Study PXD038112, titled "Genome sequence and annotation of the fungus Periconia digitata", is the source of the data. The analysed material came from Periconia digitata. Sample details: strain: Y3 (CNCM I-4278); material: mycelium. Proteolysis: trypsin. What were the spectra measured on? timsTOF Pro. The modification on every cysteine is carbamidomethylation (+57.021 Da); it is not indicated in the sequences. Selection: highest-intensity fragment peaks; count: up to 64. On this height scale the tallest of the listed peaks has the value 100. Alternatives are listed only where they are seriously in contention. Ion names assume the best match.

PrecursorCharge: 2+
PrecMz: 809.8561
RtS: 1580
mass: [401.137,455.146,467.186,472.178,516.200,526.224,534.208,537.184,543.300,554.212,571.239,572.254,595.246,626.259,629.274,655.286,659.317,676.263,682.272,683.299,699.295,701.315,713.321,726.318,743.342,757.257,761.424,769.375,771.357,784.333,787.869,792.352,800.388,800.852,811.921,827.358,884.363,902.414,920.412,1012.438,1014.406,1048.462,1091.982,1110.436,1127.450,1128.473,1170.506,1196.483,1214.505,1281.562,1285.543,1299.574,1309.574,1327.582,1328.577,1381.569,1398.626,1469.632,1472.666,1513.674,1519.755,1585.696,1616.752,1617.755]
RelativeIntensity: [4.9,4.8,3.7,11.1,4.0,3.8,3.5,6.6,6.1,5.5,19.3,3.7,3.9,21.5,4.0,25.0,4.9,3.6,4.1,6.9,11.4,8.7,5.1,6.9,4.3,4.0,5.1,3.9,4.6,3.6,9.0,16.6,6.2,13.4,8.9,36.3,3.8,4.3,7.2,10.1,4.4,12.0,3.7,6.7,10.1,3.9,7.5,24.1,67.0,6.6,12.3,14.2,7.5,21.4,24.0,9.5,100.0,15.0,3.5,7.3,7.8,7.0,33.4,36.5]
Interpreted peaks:
792.352 y(8)
920.412 y(9) +Q
1048.462 y(10) +Q
401.137 b(4)
472.178 b(5) +A
571.239 b(6) +V
699.295 b(7) +Q
827.358 b(8) +Q
884.363 b(9) +G
1012.438 b(10) +Q
1127.450 b(11) +D
1214.505 b(12) +S
1327.582 b(13) +I
1398.626 b(14) +A
1469.632 b(15) +A
902.414 y(9)-H2O
455.146 b(5)-NH3
554.212 b(6)-NH3
682.272 b(7)-NH3
1110.436 b(11)-NH3
1196.483 b(12)-H2O
1309.574 b(13)-H2O
1381.569 b(14)-NH3
800.852 p-H2O(2+)
1328.577 b(13) isotope
Ranked matches: {"NNGDAVQQGQDSIAAM": 0.99}
Modifications: none
Monoisotopic mass: 1617.7053 Da
Intensity explained: 58%
Source protein: Uncharacterized protein (PDIGIT_LOCUS4824, A0A9W4XNP3)
Precursor neutral mass: 1617.698 Da
Order taken from the database: N1-D4